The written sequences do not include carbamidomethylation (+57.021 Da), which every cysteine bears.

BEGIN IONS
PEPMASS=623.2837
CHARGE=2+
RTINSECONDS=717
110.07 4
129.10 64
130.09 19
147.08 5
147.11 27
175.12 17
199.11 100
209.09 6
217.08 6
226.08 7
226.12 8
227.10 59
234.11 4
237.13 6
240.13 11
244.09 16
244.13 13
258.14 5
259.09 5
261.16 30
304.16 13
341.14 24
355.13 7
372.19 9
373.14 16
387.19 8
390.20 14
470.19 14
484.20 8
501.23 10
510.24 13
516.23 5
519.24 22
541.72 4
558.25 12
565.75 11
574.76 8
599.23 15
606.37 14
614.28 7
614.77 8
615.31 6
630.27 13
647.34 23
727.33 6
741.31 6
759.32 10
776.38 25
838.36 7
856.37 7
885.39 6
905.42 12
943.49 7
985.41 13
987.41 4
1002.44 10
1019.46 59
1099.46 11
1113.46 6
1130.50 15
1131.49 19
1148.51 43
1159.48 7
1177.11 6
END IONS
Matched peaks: 147.11 y1 +K | 261.16 y2 +N | 390.20 y3 +E | 519.24 y4 +E | 647.34 y5 +K | 776.38 y6 +E | 905.42 y7 +E | 1019.46 y8 +N | 510.24 y8²⁺ | 1148.51 y9 +E | 574.76 y9²⁺ | 227.10 b2 +PE | 341.14 b3 +N | 470.19 b4 +E | 599.23 b5 +E | 727.33 b6 +K | 856.37 b7 +E | 985.41 b8 +E | 1099.46 b9 +N | 129.10 y1-H2O | 130.09 y1-NH3 | 244.13 y2-NH3 | 372.19 y3-H2O | 501.23 y4-H2O | 1002.44 y8-NH3 | 1130.50 y9-H2O | 1131.49 y9-NH3 | 565.75 y9-H2O²⁺ | 209.09 b2-H2O | 838.36 b7-H2O | 484.20 b8-H2O²⁺ | 541.72 b9-NH3²⁺ | 199.11 a2 | 614.28 parent-H2O²⁺ | 614.77 parent-NH3²⁺ | 226.08 int. EN-H2O | 240.13 int. EK-H2O | 244.09 int. EN | 258.14 int. EK | 259.09 int. EE | 355.13 int. ENE-H2O | 373.14 int. ENE | 387.19 int. EEK | 516.23 int. EEKE
Likeliest peptide: PENEEKEENK
ID confidence: very strong
Also possible: none
PTMs: none
Formula: C50H80N14O23
Monoisotopic mass: 1244.5521 Da
Intensity explained: 84%
Source protein: Heterochromatin protein 1-binding protein 3 (HP1BP3, Q5SSJ5)
Location: 100-109
Species: Homo sapiens

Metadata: Material from Homo sapiens was analysed. Sample conditions: clinical group: histologically normal; time: adult; material: natural killer cells; extract: SDS-PAGE gel protein fractionation; method: gel fractionation, LTQ Orbitrap Elite; fraction: 10. Fragmentation mode: HCD.